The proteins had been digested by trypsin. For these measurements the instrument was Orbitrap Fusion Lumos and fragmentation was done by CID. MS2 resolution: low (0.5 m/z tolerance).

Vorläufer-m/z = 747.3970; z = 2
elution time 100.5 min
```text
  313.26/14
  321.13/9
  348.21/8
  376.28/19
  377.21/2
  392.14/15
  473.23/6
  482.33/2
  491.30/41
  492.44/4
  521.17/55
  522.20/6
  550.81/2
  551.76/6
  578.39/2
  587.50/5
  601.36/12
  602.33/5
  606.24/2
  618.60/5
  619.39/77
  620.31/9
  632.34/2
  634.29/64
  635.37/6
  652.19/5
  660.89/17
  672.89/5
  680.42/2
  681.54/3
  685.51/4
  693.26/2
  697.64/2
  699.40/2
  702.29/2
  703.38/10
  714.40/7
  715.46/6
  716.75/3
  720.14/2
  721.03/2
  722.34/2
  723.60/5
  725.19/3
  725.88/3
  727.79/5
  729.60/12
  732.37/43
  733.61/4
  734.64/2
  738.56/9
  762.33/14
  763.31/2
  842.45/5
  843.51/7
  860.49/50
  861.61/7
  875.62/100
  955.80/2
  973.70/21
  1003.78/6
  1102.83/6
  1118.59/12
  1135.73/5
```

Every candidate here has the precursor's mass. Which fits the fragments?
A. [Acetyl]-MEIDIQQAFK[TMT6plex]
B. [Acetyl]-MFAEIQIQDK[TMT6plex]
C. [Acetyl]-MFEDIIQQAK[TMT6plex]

B

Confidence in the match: confident, 99%
Peak labels:
- 321.13: b2
- 376.28: y1
- 377.21: y1 13C
- 392.14: b3
- 473.23: y2-H2O
- 491.30: y2
- 492.44: y2 13C
- 521.17: b4
- 522.20: b4 13C
- 587.50: y8²⁺
- 601.36: y3-H2O
- 619.39: y3
- 620.31: y3 13C
- 634.29: b5
- 635.37: b5 13C
- 660.89: y9²⁺
- 714.40: y4-H2O
- 732.37: y4
- 738.56: parent-H2O²⁺
- 762.33: b6
- 763.31: b6 13C
- 842.45: y5-H2O
- 843.51: y5-NH3
- 860.49: y5
- 861.61: y5 13C
- 875.62: b7
- 973.70: y6
- 1118.59: b9